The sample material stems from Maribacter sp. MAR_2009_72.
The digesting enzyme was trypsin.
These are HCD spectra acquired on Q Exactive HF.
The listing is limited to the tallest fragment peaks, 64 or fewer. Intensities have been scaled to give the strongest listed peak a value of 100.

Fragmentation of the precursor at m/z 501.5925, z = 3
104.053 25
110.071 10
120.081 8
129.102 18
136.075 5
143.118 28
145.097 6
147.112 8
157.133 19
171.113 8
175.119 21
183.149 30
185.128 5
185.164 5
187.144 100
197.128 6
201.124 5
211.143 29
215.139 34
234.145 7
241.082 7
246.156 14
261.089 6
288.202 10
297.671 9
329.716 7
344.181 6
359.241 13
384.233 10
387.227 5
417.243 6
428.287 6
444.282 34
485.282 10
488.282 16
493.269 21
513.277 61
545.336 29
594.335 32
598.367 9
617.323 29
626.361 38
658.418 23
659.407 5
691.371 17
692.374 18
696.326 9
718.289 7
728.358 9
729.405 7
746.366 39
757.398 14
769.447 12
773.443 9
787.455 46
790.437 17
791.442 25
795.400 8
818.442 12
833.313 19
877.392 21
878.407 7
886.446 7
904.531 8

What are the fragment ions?
175.119 = y1 +R, 246.156 = y2 +A, 359.241 = y3 +L, 488.282 = y4 +E, 617.323 = y5 +E, 746.366 = y6 +E, 384.233 = b3 +RVQ, 513.277 = b4 +E, 626.361 = b5 +I, 757.398 = b6 +M, 886.446 = b7 +E, 728.358 = y6-H2O, 120.081 = b2-NH3++, 485.282 = a4, 598.367 = a5, 729.405 = a6, 104.053 = M immonium

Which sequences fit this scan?
RVQEIMEEELAR, 0.99